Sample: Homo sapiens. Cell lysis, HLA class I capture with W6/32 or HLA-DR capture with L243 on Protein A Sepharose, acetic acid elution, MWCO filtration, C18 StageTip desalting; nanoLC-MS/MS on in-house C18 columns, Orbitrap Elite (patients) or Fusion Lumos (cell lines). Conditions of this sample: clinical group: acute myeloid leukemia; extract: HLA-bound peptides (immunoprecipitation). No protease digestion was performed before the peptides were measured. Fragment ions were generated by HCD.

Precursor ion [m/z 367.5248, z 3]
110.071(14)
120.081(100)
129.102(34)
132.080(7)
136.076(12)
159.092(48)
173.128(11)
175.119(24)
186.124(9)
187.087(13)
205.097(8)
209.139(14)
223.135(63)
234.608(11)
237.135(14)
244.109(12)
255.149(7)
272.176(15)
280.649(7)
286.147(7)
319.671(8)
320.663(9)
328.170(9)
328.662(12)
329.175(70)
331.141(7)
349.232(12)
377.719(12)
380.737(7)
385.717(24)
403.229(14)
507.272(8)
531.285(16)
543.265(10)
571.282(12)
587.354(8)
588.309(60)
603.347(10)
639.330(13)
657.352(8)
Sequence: SGWIPDGRGR
Confidence: confident, 99%
Molecular formula: C47H73N17O14; Source protein: Sodium channel modifier 1 (SCNM1, Q9BWG6); Taxon: Homo sapiens
Annotated peaks:
mz,ion
159.092,W immonium
175.119,y1
223.135,y4++
280.649,y5++
320.663,y6-NH3++
329.175,y6++
331.141,b3
385.717,y7++
507.272,y9++
543.265,y5-NH3
639.330,y6-H2O